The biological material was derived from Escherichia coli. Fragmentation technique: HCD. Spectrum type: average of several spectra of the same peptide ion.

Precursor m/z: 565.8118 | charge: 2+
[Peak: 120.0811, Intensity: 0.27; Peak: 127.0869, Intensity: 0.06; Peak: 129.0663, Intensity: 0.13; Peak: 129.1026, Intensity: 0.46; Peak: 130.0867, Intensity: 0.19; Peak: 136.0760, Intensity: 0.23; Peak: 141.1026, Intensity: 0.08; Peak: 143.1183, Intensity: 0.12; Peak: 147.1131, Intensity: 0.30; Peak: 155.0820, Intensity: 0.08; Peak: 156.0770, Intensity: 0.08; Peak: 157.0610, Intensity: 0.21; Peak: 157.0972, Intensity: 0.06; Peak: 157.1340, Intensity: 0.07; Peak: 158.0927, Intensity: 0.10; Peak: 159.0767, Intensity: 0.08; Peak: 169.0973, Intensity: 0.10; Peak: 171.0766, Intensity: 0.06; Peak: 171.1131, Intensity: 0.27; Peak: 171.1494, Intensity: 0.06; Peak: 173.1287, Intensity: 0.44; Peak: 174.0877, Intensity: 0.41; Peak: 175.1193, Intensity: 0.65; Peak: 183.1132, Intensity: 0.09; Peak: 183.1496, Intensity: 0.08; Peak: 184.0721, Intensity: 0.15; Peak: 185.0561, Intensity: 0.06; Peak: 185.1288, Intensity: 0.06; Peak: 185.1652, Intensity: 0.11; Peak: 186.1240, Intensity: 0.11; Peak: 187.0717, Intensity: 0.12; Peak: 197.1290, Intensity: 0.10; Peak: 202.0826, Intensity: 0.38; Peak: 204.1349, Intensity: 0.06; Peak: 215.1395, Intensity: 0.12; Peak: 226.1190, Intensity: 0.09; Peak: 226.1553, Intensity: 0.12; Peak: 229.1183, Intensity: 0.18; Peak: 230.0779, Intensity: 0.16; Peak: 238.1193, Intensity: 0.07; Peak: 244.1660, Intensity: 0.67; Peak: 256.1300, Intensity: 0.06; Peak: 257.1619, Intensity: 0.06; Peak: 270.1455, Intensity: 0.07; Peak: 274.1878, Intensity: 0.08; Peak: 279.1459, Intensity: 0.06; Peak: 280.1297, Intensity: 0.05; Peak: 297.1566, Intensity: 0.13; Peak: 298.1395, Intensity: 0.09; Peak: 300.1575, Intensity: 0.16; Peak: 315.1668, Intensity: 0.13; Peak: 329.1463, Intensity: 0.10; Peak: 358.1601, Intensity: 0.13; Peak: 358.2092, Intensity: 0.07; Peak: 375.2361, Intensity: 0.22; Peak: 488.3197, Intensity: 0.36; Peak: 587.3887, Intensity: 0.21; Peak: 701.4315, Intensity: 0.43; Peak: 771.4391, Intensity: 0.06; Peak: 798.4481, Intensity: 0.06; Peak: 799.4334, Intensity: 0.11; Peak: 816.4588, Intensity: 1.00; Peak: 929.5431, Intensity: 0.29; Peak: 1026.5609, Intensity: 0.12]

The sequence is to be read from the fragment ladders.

The precursor m/z of 565.8118 at charge 2+ translates to a neutral mass of 1129.609 Da.

In the y series, reading runs from the C-terminus and begins at water plus a proton (19.018):
y1 175.1193: +156.1015 = R
y2 274.1878: +99.0685 = V
y3 375.2361: +101.0483 = T
y4 488.3197: +113.0836 = L/I
y5 587.3887: +99.0690 = V
y6 701.4315: +114.0428 = N
y7 816.4588: +115.0273 = possibly D
y8 929.5431: +113.0843 = L/I
Spacing between the final y ion and MH+: 201.07 = tentatively N + S, order unknown

From the N-terminus, the b series, with one proton (1.007) as its origin:
b2 202.0826: +201.0753 = tentatively N + S, order unknown
b3 315.1668: +113.0842 = L/I

Putting the steps together: [gap 201.0753]L[gap 115.0273]NVLTVR. This is not a full sequence. Read L as L or I.

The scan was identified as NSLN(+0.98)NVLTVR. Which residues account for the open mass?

201.0753: NS, 201.075 by calculation
115.0273: N(+0.98), 115.027 by calculation
Calculated mass 1129.609 Da; observed 1129.609 Da.

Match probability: 0.98
Assignments:
  175.12 y1
  274.19 y2
  375.24 y3
  488.32 y4
  587.39 y5
  701.43 y6
  816.46 y7
  929.54 y8
  202.08 b2
  315.17 b3
  158.09 y1-NH3
  257.16 y2-NH3
  358.21 y3-NH3
  798.45 y7-H2O
  799.43 y7-NH3
  184.07 b2-H2O
  185.06 b2-NH3
  297.16 b3-H2O
  298.14 b3-NH3
  174.09 a2
  197.13 internal LT-H2O
  215.14 internal LT
  229.12 internal LN(+0.98)
  230.08 internal N(+0.98)N
  329.15 internal N(+0.98)NV